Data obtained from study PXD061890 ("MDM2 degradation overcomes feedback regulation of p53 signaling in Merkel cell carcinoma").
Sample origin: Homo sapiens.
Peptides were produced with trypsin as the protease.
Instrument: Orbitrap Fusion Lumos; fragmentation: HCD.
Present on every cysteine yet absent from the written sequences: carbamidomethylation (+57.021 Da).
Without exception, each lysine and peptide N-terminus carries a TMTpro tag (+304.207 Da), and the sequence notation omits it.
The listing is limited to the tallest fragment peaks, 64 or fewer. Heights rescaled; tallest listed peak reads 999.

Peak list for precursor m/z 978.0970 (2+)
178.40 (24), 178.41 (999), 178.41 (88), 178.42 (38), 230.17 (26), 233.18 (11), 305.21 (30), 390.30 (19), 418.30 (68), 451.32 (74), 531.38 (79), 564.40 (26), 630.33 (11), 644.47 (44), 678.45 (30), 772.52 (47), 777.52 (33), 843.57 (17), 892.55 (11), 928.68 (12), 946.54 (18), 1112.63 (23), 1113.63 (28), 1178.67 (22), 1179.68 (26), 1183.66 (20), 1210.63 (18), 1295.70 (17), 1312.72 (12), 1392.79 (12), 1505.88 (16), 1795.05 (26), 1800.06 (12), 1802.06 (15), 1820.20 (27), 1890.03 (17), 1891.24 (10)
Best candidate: LLIQAGYDVNIK (confidence 99%)
Elemental formula: C78[13C]14H153N17[15N]4O24 | Calculated monoisotopic mass: 1954.1748 Da | Mass error: +2.4 ppm | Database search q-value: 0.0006 | Order taken from the database: G6-Y7
Marked peaks:
178.40 24 ?
178.41 999 ?
178.41 88 ?
178.42 38 ?
230.17 26 ?
233.18 11 ?
305.21 30 whole tag
390.30 19 a1
418.30 68 b1
451.32 74 y1
531.38 79 b2
564.40 26 y2
630.33 11 ?
644.47 44 b3
678.45 30 y3
772.52 47 b4
777.52 33 y4
843.57 17 b5
892.55 11 y5
928.68 12 ?
946.54 18 ?
1112.63 23 y7
1113.63 28 y7 13C
1178.67 22 b8
1179.68 26 b8 13C
1183.66 20 y8
1210.63 18 ?
1295.70 17 ?
1312.72 12 ?
1392.79 12 ?
1505.88 16 ?
1795.05 26 ?
1800.06 12 ?
1802.06 15 ?
1820.20 27 ?
1890.03 17 ?
1891.24 10 ?